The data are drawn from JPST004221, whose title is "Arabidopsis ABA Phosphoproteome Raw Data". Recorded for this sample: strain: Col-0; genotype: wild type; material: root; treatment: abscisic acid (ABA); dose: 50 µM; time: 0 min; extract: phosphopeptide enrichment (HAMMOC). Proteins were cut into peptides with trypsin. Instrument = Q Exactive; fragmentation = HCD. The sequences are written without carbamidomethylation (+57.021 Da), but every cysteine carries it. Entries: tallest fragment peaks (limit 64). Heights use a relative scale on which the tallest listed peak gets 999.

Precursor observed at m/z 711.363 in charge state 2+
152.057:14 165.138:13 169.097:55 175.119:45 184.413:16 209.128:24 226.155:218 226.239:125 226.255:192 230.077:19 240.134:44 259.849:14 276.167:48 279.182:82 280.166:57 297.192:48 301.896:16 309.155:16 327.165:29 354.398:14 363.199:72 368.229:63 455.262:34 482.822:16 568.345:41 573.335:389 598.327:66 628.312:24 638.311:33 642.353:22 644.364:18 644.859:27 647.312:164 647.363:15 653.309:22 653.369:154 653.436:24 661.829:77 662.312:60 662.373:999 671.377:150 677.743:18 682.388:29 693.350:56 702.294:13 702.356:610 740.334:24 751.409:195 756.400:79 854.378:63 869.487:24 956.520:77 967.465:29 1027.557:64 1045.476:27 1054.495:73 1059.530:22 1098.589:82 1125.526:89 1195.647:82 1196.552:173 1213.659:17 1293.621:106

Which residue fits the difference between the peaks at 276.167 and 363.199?
A difference of 87.032 is observed; it matches serine (S), residue mass 87.032.

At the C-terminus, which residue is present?
Arginine (R).

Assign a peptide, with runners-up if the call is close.
KPAASINS[Phospho]PLSTR
Posterior probability: 0.99

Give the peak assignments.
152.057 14 unknown
165.138 13 unknown
169.097 55 internal PA
175.119 45 y1
184.413 16 unknown
209.128 24 b2-NH3
226.155 218 b2
226.239 125 unknown
226.255 192 unknown
230.077 19 unknown
240.134 44 internal PAA
259.849 14 unknown
276.167 48 y2
279.182 82 b3-H2O
280.166 57 b3-NH3
297.192 48 b3
301.896 16 unknown
309.155 16 unknown
327.165 29 internal PAAS
354.398 14 unknown
363.199 72 y3
368.229 63 b4
455.262 34 b5
482.822 16 unknown
568.345 41 b6
573.335 389 y5
598.327 66 y12-H3PO4 2+
628.312 24 unknown
638.311 33 y12-H2O 2+
642.353 22 y6-H3PO4
644.364 18 unknown
644.859 27 unknown
647.312 164 y12 2+
647.363 15 unknown
653.309 22 unknown
653.369 154 unknown
653.436 24 unknown
661.829 77 unknown
662.312 60 unknown
662.373 999 p-H3PO4 2+
671.377 150 unknown
677.743 18 unknown
682.388 29 b7
693.350 56 unknown
702.294 13 unknown
702.356 610 p-H2O 2+
740.334 24 y6
751.409 195 b8-H3PO4
756.400 79 y7-H3PO4
854.378 63 y7
869.487 24 y8-H3PO4
956.520 77 y9-H3PO4
967.465 29 y8
1027.557 64 y10-H3PO4
1045.476 27 unknown
1054.495 73 y9
1059.530 22 b10
1098.589 82 y11-H3PO4
1125.526 89 y10
1195.647 82 y12-H3PO4
1196.552 173 unknown
1213.659 17 unknown
1293.621 106 y12

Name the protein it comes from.
Uncharacterized protein (AXX17_At5g05610, A0A178UFW7), residues 542 to 554 (not unique: other genes encoding it, 3).